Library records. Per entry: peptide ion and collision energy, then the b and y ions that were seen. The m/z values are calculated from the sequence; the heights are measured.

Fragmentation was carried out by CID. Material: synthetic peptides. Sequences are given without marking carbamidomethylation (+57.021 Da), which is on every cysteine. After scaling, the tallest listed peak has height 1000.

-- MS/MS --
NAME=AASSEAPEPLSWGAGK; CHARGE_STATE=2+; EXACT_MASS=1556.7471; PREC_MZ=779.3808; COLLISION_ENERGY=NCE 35
Mass & Abund & assignment \\
1041.536 & 1000 & y10 \\
1112.573 & 310 & y11 \\
815.441 & 150 & y8 \\
708.344 & 140 & y14(2+) \\
517.225 & 130 & b6 \\
743.321 & 90 & b8 \\
518.272 & 70 & y5 \\
605.304 & 70 & y6 \\
664.828 & 60 & y13(2+) \\
953.457 & 60 & b10 \\
446.188 & 50 & b5 \\
1040.490 & 50 & b11 \\
1226.569 & 40 & b12 \\
1241.616 & 40 & y12 \\
332.193 & 30 & y4 \\
521.272 & 30 & y10(2+) \\
1354.627 & 30 & b14 \\
472.745 & 20 & y9(2+) \\
556.790 & 20 & y11(2+) \\
718.388 & 20 & y7 \\
944.484 & 20 & y9 \\
614.278 & 10 & b7 \\
621.312 & 10 & y12(2+) \\
1328.648 & 10 & y13 \\
1411.649 & 10 & b15 \\

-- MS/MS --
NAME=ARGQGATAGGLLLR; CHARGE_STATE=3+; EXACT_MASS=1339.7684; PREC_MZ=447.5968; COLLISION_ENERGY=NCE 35
Mass & Abund & assignment \\
628.414 & 1000 & y6 \\
401.287 & 619 & y3 \\
357.188 & 500 & b8(2+) \\
385.699 & 382 & b9(2+) \\
571.393 & 382 & y5 \\
527.294 & 290 & b12(2+) \\
288.203 & 276 & y2 \\
470.247 & 276 & b5 \\
583.836 & 197 & b13(2+) \\
350.229 & 171 & y7(2+) \\
514.371 & 132 & y4 \\
541.284 & 105 & b6 \\
642.332 & 105 & b7 \\
699.451 & 105 & y7 \\
321.670 & 92 & b7(2+) \\
414.210 & 92 & b10(2+) \\
314.711 & 66 & y6(2+) \\
175.119 & 53 & y1 \\
257.689 & 39 & y4(2+) \\
271.146 & 39 & b6(2+) \\
286.200 & 39 & y5(2+) \\
713.369 & 39 & b8 \\
800.499 & 39 & y8 \\
413.226 & 13 & b4 \\
770.390 & 13 & b9 \\

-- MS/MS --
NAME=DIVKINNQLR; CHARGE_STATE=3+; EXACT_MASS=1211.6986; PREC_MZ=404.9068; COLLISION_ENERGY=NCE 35
Mass & Abund & assignment \\
492.801 & 1000 & y8(2+) \\
229.118 & 100 & b2 \\
443.267 & 50 & y7(2+) \\
288.203 & 20 & y2 \\